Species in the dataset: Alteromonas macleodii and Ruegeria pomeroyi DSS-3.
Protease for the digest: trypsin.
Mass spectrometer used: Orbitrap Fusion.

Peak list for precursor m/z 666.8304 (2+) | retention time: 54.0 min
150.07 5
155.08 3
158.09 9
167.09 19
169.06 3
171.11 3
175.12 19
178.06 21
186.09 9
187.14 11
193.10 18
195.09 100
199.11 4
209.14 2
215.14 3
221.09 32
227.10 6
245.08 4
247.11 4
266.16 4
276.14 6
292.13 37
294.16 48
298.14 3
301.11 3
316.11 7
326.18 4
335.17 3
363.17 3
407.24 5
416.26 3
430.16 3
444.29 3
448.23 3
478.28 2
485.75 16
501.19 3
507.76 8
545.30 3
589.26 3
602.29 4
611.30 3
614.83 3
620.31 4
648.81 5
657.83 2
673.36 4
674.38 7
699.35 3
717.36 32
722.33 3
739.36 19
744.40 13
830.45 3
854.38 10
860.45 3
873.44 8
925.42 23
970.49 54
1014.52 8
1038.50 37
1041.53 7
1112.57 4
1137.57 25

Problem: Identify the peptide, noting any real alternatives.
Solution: GYAAPEAQEQLR
Reliability: near certain, 99%

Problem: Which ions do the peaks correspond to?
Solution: 175.12 y1, 416.26 y3, 545.30 y4, 673.36 y5, 744.40 y6, 873.44 y7, 970.49 y8, 485.75 y8^2+, 1041.53 y9, 1112.57 y10, 221.09 b2, 292.13 b3, 363.17 b4, 589.26 b6, 158.09 y1-NH3, 193.10 a2, 335.17 a4, 298.14 int APE
Looks chimeric with: GHVLADQYAMAR (2+, m/z 666.33): 195.09 b2, 294.16 b3, 407.24 b4, 448.23 y4, 478.28 b5, 611.30 y5, 739.36 y6, 854.38 y7, 925.42 y8, 1038.50 y9, 1137.57 y10